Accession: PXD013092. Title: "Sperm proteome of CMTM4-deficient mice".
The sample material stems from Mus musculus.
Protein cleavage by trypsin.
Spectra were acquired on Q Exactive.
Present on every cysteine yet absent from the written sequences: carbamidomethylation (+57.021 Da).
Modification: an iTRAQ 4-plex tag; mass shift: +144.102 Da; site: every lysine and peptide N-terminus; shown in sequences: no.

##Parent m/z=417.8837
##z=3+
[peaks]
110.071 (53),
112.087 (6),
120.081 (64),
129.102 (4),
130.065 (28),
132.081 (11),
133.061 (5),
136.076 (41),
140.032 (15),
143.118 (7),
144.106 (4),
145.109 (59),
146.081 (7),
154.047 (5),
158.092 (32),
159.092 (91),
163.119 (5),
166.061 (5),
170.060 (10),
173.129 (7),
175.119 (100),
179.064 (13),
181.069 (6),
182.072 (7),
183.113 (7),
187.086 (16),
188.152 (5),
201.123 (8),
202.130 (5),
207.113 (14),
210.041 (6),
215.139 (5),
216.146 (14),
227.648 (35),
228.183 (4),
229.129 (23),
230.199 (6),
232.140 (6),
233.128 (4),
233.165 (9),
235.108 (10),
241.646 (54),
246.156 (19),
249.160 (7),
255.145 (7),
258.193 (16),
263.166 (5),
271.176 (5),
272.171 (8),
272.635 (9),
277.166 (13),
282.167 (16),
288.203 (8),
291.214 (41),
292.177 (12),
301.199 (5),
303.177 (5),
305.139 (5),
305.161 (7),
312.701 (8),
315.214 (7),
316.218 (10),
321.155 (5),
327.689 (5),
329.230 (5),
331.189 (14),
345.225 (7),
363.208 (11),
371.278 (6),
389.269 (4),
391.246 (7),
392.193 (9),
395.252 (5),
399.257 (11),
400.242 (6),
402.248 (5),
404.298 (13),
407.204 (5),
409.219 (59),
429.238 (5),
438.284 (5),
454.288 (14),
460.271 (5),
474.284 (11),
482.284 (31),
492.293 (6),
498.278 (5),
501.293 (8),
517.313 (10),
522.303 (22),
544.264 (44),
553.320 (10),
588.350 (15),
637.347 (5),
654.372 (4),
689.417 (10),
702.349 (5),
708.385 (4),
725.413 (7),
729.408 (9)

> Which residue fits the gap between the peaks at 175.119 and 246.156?
That is a gap of 71.037, so it matches alanine (A) (residue mass 71.037).

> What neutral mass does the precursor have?
Subtract 1.00728 from the m/z and multiply the result by 3: 1250.629 Da.

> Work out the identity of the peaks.
175.119  y(1) +R
246.156  y(2) +A
409.219  y(3) +Y
522.303  y(4) +L
708.385  y(5) +W
282.167  b(1) +H
429.238  b(2) +F
544.264  b(3) +D
272.635  b(3)(2+)
158.092  y(1)-17
229.129  y(2)-17
392.193  y(3)-17
207.113  int. YA-28
235.108  int. YA
110.071  Imm-H
112.087  Imm-R-17
120.081  Imm-F
136.076  Imm-Y
159.092  Imm-W
145.109  intact tag

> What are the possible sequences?
HFDWLYAR
Est. probability: 99%

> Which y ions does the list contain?
y1, y2, y3, y4 and y5.

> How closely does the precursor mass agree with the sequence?
Expected m/z 417.8846; deviation -2.0 ppm.